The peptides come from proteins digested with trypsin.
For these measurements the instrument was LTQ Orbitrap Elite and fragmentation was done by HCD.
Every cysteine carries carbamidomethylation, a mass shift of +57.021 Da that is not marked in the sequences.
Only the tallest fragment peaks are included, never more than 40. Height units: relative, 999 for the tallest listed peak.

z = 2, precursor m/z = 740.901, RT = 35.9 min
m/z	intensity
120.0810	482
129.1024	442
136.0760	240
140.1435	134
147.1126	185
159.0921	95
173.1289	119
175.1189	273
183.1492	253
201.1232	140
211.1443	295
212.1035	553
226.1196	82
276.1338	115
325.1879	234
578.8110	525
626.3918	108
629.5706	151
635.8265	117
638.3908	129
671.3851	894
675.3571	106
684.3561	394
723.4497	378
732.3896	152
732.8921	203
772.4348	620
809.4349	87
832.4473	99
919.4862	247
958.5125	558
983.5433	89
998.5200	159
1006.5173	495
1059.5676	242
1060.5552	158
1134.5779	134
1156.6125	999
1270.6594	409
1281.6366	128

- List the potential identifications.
  1. IPNPTWTPTANIR - 99%

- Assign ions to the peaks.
  1156.61 y10
671.39 y6
772.43 y7
958.51 y8
212.10 int(PN)
578.81 y10++
1270.66 y11
684.36 y12++
211.14 b2
175.12 y1
183.15 a2
1059.57 y9
325.19 b3
732.89 parent-NH3++ iso1
732.39 parent-NH3++
635.83 y11++
675.36 y12-H2O++
159.09 immonium W

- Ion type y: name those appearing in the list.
  y1, y6, y7, y8, y9, y10, y11 and y12.

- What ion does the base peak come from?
  You are looking at y10 at m/z 1156.6125, which corresponds to the last 10 residues (PTWTPTANIR), charge 1+.